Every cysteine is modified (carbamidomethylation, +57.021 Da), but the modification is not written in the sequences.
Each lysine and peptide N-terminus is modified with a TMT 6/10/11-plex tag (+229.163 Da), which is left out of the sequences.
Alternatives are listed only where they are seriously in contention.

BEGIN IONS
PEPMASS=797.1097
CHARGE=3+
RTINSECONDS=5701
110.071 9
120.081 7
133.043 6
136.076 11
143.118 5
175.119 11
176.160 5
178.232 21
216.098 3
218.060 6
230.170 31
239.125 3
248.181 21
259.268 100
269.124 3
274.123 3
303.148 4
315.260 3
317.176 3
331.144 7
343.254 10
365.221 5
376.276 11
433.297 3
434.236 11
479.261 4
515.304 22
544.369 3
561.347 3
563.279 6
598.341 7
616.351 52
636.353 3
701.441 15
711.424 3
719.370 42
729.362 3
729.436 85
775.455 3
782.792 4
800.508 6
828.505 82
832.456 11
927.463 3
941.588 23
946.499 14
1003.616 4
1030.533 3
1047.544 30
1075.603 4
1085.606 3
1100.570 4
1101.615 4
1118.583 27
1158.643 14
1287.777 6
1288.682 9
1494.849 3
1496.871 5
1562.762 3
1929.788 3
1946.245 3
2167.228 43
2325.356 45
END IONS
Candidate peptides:
#1 GIDTIVLCGIATNIGVESTAR | 0.90
Modifications: only the fixed ones
Molecular formula: C99[13C]4H178N27[15N]O34S
Precursor error: +7.8 ppm
Share of listed intensity explained: 58%
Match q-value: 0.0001
Protein: Uncharacterized isochorismatase family protein YwoC (ywoC, P94573)
Precursor neutral mass: 2388.307 Da
Annotation: 175.119 = y1, 434.236 = y4, 563.279 = y5, 719.370 = y7, 832.456 = y8, 946.499 = y9, 1047.544 = y10, 1118.583 = y11, 1288.682 = y13, 515.304 = b3, 616.351 = b4, 729.436 = b5, 828.505 = b6, 941.588 = b7, 1101.615 = b8, 1158.643 = b9, 1100.570 = y11-H2O, 598.341 = b4-H2O, 711.424 = b5-H2O, 701.441 = a5, 800.508 = a6, 216.098 = int TN, 218.060 = int CG, 274.123 = int LC, 331.144 = int LCG, 133.043 = imm. C(cam), 230.170 = cleaved tag

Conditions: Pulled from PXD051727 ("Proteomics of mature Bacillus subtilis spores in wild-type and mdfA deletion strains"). The biological source of the sample is Bacillus subtilis PY79. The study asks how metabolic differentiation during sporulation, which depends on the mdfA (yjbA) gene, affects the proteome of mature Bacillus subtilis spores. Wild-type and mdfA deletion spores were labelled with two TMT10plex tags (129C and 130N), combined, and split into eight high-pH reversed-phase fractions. Conditions of this sample: strain: PY79; material: mature spores; extract: high pH reversed-phase peptide fraction; fraction: 6. Enzymatic digestion was performed using trypsin. The mass spectrometer was Orbitrap Fusion.